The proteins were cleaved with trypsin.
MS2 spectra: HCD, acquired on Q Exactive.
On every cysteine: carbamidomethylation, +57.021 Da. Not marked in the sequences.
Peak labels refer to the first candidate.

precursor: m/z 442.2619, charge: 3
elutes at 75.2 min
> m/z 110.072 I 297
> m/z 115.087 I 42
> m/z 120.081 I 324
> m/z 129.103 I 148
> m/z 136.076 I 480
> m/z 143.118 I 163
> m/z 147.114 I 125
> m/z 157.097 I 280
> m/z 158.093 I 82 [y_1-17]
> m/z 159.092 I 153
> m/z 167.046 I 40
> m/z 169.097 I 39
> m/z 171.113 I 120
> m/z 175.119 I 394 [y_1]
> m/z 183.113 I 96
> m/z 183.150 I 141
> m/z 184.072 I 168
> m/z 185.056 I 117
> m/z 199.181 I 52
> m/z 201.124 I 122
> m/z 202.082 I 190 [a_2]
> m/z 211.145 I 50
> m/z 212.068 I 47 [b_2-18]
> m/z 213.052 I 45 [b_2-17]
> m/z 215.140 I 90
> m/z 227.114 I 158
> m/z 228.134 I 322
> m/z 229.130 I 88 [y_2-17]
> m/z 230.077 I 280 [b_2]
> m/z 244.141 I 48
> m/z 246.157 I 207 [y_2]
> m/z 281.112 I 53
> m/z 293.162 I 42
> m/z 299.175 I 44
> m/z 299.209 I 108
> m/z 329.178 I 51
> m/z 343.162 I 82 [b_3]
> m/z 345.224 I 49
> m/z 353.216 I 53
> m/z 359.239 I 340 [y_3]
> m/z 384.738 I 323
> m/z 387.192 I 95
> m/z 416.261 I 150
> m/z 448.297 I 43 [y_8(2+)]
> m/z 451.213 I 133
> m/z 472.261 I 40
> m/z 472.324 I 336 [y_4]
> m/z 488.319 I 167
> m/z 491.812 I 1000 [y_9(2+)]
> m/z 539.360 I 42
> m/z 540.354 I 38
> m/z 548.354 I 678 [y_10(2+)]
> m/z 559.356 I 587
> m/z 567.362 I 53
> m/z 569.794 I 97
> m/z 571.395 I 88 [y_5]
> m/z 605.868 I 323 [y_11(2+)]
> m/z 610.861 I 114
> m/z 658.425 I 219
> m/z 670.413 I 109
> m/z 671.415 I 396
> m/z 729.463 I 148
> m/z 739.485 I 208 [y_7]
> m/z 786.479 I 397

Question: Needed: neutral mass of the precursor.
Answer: 1323.764 Da, calculated as (m/z − 1.00728) × 3.

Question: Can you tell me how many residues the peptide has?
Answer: 12 amino acid residues.

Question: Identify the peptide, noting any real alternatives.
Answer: NDISRPAVLLAR 99%

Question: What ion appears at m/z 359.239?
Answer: m/z 359.239 represents y_3, namely the last 3 residues (LAR), charge 1+.

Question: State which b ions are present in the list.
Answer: b2 and b3.

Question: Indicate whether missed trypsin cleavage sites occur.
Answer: No missed cleavages.

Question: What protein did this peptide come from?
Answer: Sushi, nidogen and EGF-like domain-containing protein 1 (SNED1, A0A1D5RH83), residues 991 to 1002; number of other genes with the same peptide: 1.